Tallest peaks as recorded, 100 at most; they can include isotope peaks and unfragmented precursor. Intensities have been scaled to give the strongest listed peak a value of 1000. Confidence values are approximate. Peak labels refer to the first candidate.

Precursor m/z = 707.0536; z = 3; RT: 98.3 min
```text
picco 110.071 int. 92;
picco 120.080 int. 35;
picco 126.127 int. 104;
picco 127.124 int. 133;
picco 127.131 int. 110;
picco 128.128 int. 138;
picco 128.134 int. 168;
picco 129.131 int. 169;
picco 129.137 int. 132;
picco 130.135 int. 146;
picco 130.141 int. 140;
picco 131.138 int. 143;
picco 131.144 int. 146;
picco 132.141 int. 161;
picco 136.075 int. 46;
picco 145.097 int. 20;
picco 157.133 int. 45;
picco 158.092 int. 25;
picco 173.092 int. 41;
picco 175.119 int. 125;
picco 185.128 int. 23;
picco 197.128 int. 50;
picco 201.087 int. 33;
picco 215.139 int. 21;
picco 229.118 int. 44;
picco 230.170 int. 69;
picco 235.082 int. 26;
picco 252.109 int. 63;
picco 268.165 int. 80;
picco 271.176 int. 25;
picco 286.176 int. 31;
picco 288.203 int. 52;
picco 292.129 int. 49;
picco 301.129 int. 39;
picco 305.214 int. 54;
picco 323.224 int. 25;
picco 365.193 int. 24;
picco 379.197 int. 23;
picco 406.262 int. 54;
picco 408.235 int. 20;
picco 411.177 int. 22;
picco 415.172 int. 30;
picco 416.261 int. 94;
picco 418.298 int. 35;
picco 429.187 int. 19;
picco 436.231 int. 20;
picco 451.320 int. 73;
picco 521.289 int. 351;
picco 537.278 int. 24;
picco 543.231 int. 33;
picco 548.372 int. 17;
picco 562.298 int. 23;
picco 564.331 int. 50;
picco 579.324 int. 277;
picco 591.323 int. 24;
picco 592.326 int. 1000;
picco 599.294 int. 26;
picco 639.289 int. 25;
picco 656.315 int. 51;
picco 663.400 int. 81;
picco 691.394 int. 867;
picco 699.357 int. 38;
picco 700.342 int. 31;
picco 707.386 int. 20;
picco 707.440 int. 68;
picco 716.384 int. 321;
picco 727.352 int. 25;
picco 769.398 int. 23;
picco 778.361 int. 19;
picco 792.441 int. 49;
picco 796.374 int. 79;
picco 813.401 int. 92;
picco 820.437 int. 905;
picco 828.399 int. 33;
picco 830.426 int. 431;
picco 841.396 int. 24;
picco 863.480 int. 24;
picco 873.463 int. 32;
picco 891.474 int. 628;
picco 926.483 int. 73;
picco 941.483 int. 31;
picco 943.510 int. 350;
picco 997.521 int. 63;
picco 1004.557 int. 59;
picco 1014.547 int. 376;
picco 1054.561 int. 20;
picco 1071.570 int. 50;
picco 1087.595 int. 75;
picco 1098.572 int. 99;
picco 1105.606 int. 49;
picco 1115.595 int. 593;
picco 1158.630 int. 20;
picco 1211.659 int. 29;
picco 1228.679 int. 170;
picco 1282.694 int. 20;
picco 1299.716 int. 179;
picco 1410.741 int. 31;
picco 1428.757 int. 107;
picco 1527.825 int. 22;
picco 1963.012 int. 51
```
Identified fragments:
110.071  imm(H)
126.127  reporter
127.124  reporter
127.131  reporter
128.128  reporter
128.134  reporter
129.131  reporter
129.137  reporter
130.135  reporter
130.141  reporter
131.138  reporter
131.144  reporter
132.141  reporter
136.075  imm(Y)
145.097  internal TA-CO
157.133  internal AL-CO
158.092  y1-NH3
173.092  internal TA
175.119  y1
185.128  internal AL
197.128  internal LT-H2O
201.087  internal EA
215.139  internal LT
229.118  internal VE
252.109  internal NH
268.165  internal ALT-H2O
271.176  y2-NH3
286.176  internal ALT
288.203  y2
292.129  internal YQ
301.129  internal HY
305.214  whole tag
365.193  internal LNH
406.262  b1
415.172  internal NHY
416.261  y3
429.187  internal HYQ
436.231  internal ALNH
521.289  b2
543.231  internal NHYQ
562.298  y4-NH3
564.331  a3
579.324  y4
592.326  b3
663.400  a4
691.394  b4
699.357  y5-NH3
716.384  y5
792.441  a5
813.401  y6-NH3
820.437  b5
830.426  y6
863.480  a6
873.463  b6-H2O
891.474  b6
926.483  y7-NH3
943.510  y7
997.521  y8-NH3
1004.557  b7
1014.547  y8
1087.595  b8-H2O
1098.572  y9-NH3
1105.606  b8
1115.595  y9
1158.630  b9-H2O
1211.659  y10-NH3
1228.679  y10
1282.694  y11-NH3
1299.716  y11
1410.741  y12-H2O
1428.757  y12
1527.825  y13
Possible sequences:
* [+304.2071]-TDAVEALTALNHYQIR	very high, 99%
PTMs: a TMTpro tag on the N-terminus; Precursor mass error: -0.2 ppm; Share of listed intensity explained: 91%; Backbone bonds with an ion: 15 of 15; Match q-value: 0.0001; Protein match: Heterogeneous nuclear ribonucleoprotein L-like (Hnrnpll, Q921F4); Location: 556-571; Organism: Mus musculus; Stretches of unproven order: none

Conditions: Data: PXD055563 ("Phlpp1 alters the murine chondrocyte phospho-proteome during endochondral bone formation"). Material from Mus musculus was analysed. Digestion enzyme: trypsin. The mass spectrometer was Orbitrap Fusion Lumos.